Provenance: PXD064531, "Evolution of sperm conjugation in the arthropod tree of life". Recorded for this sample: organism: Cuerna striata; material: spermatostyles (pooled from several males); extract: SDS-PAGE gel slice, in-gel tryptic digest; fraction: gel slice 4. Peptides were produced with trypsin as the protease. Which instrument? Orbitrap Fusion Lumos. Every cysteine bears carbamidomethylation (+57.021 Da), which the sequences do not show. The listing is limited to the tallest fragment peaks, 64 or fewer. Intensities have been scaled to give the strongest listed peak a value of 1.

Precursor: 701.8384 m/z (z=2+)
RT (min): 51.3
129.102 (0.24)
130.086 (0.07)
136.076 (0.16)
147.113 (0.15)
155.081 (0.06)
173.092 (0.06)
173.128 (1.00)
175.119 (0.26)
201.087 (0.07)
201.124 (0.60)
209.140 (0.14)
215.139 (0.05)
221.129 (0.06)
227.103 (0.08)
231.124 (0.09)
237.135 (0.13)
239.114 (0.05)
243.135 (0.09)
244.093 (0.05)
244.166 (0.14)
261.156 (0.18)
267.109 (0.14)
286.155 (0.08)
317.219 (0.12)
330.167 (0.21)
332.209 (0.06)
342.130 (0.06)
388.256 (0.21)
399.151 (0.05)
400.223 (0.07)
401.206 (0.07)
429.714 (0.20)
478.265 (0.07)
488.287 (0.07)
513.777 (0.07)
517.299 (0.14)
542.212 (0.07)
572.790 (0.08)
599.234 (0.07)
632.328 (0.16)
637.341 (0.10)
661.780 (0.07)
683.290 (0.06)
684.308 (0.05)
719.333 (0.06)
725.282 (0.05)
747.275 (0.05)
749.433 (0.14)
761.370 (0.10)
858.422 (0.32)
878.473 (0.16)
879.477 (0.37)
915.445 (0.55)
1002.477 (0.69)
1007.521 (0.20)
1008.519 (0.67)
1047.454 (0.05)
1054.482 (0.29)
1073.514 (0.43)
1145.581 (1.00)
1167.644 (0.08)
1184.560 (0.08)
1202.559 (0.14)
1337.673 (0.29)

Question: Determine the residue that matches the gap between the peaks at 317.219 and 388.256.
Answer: A gap of 71.037 fits alanine (A), residue mass 71.037.

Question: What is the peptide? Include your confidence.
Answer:
  SLEASGPEDEAGIK: firm

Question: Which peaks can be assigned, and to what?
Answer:
147.113 → y1
317.219 → y3
388.256 → y4
517.299 → y5
632.328 → y6
761.370 → y7
858.422 → y8
429.714 → y8(2+)
915.445 → y9
1002.477 → y10
1073.514 → y11
1202.559 → y12
201.124 → b2
330.167 → b3
401.206 → b4
129.102 → y1-H2O
130.086 → y1-NH3
173.128 → a2
155.081 → internal GP
173.092 → internal EA-CO
201.087 → internal EA
215.139 → internal LE-CO
227.103 → internal PE
243.135 → internal LE
342.130 → internal PED
399.151 → internal GPED
542.212 → internal PEDEA
599.234 → internal PEDEAG

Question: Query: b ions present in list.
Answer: b2, b3 and b4.

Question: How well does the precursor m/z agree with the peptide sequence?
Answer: Calc. m/z 701.8385, error -0.1 ppm.

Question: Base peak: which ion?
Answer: That's a2 at m/z 173.128, in other words the first 2 residues (SL), charge 1+, minus CO.